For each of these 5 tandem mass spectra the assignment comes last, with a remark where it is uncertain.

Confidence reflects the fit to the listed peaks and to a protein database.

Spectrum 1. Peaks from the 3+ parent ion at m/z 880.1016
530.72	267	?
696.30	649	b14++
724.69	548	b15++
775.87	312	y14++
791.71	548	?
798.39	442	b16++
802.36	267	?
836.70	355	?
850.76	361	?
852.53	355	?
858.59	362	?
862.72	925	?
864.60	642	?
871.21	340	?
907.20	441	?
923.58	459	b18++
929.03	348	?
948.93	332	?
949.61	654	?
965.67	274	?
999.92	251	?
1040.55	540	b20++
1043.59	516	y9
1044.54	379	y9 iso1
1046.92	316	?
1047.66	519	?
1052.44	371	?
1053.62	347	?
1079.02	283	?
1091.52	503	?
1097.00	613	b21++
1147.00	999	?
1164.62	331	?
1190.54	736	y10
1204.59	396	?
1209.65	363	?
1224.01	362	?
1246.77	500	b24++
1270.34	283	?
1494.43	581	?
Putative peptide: QAGADISM[Oxidation]IGQFGVGFYSAYLVAEK
Probability correct: 60%
Measured neutral mass: 2637.283 Da

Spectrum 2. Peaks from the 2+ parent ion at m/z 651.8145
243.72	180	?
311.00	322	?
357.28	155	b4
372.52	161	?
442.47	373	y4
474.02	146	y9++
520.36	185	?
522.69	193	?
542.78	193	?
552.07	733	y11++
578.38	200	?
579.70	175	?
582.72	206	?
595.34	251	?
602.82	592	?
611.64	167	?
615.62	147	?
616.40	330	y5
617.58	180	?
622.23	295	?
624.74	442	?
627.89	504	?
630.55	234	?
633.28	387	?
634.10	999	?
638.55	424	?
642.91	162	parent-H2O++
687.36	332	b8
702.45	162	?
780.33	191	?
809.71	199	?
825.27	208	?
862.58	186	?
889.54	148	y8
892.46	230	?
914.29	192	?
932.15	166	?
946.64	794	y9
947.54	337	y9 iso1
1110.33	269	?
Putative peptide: EAGVGN[+0.9840]GTC[+71.0371]APVR
Probability correct: 60%
Measured neutral mass: 1301.614 Da

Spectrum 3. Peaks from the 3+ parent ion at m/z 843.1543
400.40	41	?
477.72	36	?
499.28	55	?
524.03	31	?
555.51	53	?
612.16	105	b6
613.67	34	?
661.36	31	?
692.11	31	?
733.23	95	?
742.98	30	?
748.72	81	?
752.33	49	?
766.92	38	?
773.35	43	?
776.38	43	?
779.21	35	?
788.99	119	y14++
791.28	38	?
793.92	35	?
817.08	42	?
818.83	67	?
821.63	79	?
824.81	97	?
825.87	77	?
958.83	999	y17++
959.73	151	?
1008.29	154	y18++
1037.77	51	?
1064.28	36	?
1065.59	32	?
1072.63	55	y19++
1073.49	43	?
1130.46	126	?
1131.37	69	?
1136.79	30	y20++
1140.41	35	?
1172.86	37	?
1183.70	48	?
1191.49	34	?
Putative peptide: IAAQEVPIEIKPVNPSPLSQLQR
Probability correct: 85%
Molecular formula: C113H191N31O34; Measured neutral mass: 2526.441 Da; Stretches of unproven order: I1-A3, P7-E9, I10-R23

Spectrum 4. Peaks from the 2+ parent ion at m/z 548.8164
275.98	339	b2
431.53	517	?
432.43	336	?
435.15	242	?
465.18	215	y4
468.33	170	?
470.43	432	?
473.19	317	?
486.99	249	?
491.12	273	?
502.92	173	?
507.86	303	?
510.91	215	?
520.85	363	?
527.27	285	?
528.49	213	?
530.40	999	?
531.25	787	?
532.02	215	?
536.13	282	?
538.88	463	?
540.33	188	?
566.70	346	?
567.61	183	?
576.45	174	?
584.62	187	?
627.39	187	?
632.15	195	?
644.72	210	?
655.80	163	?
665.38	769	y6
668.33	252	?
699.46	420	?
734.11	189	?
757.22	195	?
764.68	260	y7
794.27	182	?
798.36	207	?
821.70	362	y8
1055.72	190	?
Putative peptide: FQGVSLPVHL
Probability correct: 50%
Measured neutral mass: 1095.618 Da

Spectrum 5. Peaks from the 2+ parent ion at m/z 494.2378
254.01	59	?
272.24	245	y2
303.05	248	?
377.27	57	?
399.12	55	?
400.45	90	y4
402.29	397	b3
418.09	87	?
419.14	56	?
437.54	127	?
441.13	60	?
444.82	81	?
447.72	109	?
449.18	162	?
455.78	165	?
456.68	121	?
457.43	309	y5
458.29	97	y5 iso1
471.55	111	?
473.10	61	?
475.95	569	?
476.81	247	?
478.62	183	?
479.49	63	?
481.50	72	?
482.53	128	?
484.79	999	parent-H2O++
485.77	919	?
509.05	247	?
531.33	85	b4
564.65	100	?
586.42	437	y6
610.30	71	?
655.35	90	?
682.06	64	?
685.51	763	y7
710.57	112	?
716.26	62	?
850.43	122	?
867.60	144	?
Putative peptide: C[+71.0371]QVEGGAPR
Probability correct: 80%
Measured neutral mass: 986.461 Da

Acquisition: Species sampled: Homo sapiens. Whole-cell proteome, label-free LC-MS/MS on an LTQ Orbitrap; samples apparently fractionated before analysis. Protein cleavage by trypsin. Fragment spectra were generated by CID and measured on LTQ Orbitrap. The fragment scans are low resolution (about ±0.5 m/z).